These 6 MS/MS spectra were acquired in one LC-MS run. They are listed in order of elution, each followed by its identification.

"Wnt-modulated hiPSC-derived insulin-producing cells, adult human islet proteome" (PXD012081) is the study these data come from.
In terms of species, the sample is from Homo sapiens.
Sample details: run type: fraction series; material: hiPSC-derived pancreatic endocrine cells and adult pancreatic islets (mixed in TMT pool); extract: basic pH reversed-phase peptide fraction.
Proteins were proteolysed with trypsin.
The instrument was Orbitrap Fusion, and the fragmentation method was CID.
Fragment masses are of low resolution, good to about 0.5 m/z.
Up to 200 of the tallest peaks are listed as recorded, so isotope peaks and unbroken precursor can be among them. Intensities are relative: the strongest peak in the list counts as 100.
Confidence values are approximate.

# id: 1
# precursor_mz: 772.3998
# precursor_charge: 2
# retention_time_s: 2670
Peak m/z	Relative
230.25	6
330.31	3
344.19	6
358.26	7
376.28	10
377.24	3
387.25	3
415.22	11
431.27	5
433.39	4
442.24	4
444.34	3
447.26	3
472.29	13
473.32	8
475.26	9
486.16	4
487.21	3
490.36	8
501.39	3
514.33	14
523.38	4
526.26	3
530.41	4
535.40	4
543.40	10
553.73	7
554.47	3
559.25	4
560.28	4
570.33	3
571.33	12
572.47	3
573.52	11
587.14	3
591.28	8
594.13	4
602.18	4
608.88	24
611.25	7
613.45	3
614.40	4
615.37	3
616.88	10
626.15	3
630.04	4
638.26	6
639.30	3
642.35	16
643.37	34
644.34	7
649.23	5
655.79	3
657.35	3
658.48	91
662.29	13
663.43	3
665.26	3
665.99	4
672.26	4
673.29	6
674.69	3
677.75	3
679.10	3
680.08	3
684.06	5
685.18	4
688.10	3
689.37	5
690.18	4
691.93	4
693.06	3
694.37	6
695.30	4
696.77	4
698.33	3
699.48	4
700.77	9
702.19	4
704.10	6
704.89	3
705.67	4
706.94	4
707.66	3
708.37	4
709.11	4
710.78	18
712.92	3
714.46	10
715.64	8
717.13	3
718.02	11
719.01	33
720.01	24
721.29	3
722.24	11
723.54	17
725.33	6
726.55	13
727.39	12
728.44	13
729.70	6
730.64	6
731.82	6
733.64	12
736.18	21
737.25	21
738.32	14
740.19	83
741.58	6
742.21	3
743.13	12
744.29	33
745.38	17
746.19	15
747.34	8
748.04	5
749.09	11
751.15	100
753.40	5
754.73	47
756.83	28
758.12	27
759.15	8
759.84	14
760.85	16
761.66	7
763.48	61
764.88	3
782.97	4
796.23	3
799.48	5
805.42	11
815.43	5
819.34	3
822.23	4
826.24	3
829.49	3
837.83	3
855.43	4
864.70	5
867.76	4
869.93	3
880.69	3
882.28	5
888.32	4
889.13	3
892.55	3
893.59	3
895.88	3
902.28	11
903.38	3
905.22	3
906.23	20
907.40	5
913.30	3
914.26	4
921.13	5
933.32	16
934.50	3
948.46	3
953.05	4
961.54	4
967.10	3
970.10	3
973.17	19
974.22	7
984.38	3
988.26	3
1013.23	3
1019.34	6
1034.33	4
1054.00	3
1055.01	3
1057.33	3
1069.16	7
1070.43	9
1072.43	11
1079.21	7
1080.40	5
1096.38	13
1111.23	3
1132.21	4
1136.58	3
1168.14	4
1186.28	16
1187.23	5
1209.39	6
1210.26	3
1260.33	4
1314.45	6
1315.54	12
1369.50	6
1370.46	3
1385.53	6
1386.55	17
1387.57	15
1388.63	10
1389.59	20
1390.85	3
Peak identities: b2 = 472.29; b3 = 571.33; b3 iso1 = 572.47; y4 = 611.25; b4 = 642.35; y5-NH3 = 722.24; precursor-H2O²⁺ = 763.48; b5 = 805.42; y6 = 902.28; y6 iso1 = 903.38; b6 = 933.32; b6 iso1 = 934.50; y7 = 973.17; y7 iso1 = 974.22; y8 = 1072.43; b7 = 1096.38; y9 = 1186.28; y9 iso1 = 1187.23; b8 = 1209.39; b8 iso1 = 1210.26; b9 = 1369.50; b9 iso1 = 1370.46
Proposed peptides:
1. [TMT6plex]-QNVAYQYLC[Carbamidomethyl]R 90%
Explained intensity: 14%; Species: Homo sapiens

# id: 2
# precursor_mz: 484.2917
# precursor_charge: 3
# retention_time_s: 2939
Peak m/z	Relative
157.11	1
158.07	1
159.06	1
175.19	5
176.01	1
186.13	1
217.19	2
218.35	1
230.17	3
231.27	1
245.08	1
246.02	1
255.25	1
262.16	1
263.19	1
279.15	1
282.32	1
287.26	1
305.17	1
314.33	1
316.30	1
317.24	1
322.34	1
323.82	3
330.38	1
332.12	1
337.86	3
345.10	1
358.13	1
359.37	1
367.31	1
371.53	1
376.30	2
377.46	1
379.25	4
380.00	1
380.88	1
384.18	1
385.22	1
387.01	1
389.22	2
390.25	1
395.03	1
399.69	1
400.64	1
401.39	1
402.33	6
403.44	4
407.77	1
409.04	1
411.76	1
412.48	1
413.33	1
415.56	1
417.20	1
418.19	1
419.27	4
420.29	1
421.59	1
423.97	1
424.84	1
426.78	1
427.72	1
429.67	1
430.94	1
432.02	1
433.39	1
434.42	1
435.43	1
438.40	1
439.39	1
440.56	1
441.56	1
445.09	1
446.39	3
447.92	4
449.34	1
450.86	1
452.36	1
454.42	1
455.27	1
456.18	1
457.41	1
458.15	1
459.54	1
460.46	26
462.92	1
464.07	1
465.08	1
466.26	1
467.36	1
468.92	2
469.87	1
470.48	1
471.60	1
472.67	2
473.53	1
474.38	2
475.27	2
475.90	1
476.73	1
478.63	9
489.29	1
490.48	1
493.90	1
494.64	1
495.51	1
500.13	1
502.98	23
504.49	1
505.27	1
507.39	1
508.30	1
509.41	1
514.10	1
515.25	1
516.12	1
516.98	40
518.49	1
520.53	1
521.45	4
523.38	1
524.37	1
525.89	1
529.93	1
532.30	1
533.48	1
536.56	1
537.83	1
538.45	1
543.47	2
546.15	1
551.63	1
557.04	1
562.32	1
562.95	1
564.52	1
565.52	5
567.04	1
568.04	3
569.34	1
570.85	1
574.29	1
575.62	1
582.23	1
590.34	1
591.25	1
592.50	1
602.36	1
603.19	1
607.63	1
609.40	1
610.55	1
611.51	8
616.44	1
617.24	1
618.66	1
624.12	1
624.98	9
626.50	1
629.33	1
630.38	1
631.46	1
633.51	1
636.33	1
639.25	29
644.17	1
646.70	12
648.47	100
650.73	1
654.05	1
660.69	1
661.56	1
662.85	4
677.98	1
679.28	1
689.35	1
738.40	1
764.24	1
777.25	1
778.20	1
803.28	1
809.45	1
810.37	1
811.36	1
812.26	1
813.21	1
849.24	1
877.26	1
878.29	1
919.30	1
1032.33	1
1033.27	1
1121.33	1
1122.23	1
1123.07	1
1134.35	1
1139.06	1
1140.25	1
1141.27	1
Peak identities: y1 = 175.19; y5²⁺ = 323.82; b2²⁺ = 337.86; y7³⁺ = 379.25; y3-NH3 = 402.33; y3 = 419.27; y3 iso1 = 420.29; b4²⁺ = 460.46; precursor-H2O³⁺ = 478.63; b5²⁺ = 516.98; b6²⁺ = 565.52; y7²⁺ = 568.04; b7²⁺ = 639.25; a2 or y5 = 646.70
Proposed peptides:
1. [TMT6plex]-SK[TMT6plex]MNIPFR 99%
Explained intensity: 37%; Species: Homo sapiens

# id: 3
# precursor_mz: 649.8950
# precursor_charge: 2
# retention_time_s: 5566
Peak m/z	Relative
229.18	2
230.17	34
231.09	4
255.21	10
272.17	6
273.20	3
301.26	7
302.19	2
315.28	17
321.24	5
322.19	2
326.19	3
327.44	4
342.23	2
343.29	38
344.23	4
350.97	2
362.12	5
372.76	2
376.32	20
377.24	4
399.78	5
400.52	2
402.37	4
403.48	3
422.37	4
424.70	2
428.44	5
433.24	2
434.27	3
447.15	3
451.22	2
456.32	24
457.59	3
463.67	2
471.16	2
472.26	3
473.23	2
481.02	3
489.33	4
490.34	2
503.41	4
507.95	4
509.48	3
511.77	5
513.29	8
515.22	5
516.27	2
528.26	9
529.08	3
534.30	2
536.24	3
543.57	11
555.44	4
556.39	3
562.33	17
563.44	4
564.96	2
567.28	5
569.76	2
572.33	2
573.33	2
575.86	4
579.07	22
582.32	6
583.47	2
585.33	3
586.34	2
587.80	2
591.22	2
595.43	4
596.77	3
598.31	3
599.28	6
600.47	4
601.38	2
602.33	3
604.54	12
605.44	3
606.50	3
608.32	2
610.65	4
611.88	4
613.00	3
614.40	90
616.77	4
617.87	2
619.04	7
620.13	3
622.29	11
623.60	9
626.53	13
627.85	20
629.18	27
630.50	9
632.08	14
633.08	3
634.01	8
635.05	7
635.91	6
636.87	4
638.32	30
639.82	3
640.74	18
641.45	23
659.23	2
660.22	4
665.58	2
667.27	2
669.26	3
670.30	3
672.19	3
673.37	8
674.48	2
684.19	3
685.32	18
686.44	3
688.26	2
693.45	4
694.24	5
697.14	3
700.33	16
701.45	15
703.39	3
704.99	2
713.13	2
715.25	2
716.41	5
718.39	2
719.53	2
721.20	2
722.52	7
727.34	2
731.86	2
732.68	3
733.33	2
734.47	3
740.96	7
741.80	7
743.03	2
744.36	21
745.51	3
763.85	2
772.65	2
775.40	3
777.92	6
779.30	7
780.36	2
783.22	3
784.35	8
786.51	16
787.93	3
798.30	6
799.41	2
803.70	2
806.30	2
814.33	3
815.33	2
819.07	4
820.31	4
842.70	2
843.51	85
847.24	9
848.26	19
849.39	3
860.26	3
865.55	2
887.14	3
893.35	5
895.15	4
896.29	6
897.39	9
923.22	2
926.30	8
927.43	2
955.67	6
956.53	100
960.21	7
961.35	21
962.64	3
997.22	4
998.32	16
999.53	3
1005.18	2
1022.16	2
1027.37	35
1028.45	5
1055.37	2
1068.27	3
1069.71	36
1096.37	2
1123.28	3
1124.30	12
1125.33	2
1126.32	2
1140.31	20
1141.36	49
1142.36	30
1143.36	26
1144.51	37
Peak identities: y2-NH3 = 255.21; y2 = 272.17; a1 = 315.28; b1 or y3 = 343.29; y4 or b2 = 456.32; b3 = 513.29; y6 = 626.53; precursor-H2O²⁺ = 640.74; b4 = 673.37; b4 iso1 = 674.48; b5 = 744.36; b5 iso1 = 745.51; y7 = 786.51; y8 or b6 = 843.51; y9 = 956.53
Proposed peptides:
1. [TMT6plex]-LLGC[Carbamidomethyl]AVLAPR 99%
Explained intensity: 23%; Species: Homo sapiens

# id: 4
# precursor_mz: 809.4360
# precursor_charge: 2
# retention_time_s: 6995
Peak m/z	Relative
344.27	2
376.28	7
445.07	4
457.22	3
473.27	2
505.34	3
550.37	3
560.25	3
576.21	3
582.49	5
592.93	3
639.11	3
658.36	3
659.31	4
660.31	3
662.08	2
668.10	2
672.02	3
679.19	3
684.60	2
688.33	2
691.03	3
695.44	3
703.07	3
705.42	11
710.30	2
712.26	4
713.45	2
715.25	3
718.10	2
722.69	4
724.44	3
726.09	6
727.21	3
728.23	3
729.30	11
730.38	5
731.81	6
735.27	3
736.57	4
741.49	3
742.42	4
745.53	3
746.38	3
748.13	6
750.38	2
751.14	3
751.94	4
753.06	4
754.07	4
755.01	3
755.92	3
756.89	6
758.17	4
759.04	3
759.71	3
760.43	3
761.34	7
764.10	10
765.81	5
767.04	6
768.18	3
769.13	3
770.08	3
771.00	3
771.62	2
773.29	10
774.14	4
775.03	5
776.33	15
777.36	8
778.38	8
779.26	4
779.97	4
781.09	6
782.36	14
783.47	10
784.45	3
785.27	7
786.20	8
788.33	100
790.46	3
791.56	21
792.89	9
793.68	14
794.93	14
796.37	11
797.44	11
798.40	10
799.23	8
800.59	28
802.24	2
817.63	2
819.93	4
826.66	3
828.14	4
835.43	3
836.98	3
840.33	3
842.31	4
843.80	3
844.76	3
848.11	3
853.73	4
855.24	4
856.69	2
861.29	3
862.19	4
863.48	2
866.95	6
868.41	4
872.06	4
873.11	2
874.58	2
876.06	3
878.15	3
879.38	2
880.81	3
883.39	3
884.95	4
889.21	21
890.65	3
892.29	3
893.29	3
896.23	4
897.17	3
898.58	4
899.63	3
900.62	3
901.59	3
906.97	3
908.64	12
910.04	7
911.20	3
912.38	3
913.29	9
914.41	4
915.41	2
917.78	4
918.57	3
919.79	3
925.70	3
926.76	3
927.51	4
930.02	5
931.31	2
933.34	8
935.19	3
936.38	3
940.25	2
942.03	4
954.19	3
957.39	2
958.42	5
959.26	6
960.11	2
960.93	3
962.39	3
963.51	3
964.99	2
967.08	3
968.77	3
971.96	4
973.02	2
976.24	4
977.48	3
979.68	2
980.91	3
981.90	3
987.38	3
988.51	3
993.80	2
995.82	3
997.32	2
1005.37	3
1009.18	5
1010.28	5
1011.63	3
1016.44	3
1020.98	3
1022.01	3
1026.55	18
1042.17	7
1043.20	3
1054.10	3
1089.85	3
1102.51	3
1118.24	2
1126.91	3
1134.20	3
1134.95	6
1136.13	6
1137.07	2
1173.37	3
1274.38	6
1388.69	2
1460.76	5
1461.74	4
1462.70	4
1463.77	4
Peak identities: b3 = 576.21; b4 = 705.42; y6 = 729.30; y6 iso1 = 730.38; b5 = 776.33; b5 iso1 = 777.36; precursor-H2O²⁺ = 800.59; b6 = 889.21; y8 = 913.29; y8 iso1 = 914.41
Proposed peptides:
1. [TMT6plex]-NTMEALPAC[Carbamidomethyl]LLR 90%
Explained intensity: 11%; Species: Homo sapiens

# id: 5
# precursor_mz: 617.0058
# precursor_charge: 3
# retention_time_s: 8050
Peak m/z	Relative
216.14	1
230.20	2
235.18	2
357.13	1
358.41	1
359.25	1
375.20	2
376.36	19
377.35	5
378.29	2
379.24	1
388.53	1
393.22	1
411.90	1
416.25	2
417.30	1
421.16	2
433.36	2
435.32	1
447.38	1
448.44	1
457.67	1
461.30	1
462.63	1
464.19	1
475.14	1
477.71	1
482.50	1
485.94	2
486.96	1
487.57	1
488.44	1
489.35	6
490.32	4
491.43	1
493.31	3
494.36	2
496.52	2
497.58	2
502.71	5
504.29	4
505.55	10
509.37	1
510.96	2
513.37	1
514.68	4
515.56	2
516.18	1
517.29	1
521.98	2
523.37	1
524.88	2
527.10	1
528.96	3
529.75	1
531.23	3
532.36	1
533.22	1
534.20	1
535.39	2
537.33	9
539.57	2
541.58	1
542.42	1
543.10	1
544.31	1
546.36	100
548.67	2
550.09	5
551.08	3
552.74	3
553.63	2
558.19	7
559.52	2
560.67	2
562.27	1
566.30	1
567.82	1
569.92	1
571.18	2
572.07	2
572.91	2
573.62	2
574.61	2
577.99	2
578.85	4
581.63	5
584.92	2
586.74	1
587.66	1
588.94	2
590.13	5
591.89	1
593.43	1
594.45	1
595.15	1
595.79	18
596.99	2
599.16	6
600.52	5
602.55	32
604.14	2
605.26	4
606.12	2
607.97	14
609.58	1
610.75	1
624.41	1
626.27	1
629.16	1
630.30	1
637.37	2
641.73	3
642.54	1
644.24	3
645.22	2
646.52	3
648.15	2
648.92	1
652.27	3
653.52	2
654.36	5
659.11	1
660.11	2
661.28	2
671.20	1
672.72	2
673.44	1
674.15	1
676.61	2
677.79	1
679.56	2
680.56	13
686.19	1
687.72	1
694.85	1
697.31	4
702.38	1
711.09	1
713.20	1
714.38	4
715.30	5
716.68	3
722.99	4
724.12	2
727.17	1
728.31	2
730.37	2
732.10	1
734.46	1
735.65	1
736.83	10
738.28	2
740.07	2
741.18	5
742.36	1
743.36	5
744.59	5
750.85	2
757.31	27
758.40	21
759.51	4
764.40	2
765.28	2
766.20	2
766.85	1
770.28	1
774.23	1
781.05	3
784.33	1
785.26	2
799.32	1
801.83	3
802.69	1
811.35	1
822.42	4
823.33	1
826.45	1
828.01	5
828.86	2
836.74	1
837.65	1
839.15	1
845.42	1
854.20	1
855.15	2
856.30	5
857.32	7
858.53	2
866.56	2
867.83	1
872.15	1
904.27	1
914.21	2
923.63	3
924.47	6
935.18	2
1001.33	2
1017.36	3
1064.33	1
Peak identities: y8-H2O²⁺ or b2 = 505.55; y4 = 558.19; b3 = 652.27; y12²⁺ = 736.83; y6 = 785.26; b5 = 822.42; b5 iso1 = 823.33
Proposed peptides:
1. [TMT6plex]-FQFIGIENIHVM[Oxidation]R 90%
Explained intensity: 6%; Species: Homo sapiens

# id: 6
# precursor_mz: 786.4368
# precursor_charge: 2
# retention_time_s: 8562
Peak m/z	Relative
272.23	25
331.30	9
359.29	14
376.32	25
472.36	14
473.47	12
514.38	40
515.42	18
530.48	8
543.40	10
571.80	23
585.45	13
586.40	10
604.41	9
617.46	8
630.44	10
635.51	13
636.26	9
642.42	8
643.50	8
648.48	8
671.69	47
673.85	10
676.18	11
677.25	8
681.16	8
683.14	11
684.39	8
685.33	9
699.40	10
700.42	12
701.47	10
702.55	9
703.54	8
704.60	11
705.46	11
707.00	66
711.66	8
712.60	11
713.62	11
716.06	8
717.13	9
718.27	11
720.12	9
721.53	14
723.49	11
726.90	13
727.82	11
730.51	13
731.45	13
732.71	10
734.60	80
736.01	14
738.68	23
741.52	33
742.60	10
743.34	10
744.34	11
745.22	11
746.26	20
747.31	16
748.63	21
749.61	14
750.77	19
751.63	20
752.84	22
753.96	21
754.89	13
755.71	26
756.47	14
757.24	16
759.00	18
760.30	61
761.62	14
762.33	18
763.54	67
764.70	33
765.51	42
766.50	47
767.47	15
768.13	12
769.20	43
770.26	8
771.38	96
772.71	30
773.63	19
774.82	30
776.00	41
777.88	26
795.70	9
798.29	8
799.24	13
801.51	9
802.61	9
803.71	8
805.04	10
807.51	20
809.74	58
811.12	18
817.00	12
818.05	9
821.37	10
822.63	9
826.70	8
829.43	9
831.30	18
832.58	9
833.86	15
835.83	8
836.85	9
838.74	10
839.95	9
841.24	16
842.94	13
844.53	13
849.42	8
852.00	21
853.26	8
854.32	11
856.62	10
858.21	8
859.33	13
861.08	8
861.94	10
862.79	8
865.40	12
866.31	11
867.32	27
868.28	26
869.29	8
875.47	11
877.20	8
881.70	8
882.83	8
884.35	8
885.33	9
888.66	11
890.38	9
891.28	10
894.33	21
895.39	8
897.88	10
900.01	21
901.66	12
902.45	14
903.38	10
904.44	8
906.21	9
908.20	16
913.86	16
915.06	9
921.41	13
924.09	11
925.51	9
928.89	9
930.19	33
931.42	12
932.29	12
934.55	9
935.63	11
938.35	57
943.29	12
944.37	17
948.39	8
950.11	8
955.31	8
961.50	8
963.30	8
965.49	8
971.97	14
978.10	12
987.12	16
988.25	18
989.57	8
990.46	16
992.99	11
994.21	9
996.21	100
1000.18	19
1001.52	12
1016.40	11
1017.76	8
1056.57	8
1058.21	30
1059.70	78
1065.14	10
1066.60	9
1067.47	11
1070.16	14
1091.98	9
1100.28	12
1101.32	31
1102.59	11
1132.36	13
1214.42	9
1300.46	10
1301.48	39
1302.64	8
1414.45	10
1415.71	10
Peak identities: y4 = 514.38; y4 iso1 = 515.42; b4 = 642.42; b5-H2O = 681.16; y8 = 930.19; b7 = 943.29; b8 = 1058.21; y10 = 1100.28; b10 = 1300.46
Proposed peptides:
1. [TMT6plex]-EIIGGMLDIEPR 90%
Explained intensity: 5%; Species: Homo sapiens